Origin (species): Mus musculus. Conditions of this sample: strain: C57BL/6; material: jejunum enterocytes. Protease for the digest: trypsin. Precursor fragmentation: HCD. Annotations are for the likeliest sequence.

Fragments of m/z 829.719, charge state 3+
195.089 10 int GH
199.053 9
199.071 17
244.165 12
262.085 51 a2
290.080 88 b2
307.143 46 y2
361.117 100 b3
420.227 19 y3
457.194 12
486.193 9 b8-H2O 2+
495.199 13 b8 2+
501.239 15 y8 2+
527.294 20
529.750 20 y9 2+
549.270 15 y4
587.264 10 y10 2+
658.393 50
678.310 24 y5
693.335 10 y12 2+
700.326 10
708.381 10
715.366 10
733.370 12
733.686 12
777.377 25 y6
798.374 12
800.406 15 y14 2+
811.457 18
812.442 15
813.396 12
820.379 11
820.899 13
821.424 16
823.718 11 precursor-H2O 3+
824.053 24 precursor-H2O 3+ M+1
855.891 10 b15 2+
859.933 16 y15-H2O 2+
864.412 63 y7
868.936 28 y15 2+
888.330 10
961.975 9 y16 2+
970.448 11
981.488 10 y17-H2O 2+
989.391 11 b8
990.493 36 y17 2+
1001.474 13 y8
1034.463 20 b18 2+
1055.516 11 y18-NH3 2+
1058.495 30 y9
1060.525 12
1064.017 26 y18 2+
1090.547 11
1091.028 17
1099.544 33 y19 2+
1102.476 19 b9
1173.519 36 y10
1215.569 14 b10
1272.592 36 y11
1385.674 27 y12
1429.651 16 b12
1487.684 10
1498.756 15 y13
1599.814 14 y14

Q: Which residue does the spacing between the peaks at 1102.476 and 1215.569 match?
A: They sit 113.093 apart, and that matches leucine or isoleucine (L/I) (residue mass 113.084).

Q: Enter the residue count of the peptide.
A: The peptide is 21 residues long.

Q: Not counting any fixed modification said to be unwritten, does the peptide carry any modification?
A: Yes, as follows: carbamidomethylation on C1 and carbamidomethylation on C20.

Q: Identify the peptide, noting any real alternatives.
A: {"C[Carbamidomethyl]EAFGWHTIIVDGHSVEELC[Carbamidomethyl]K": 0.99}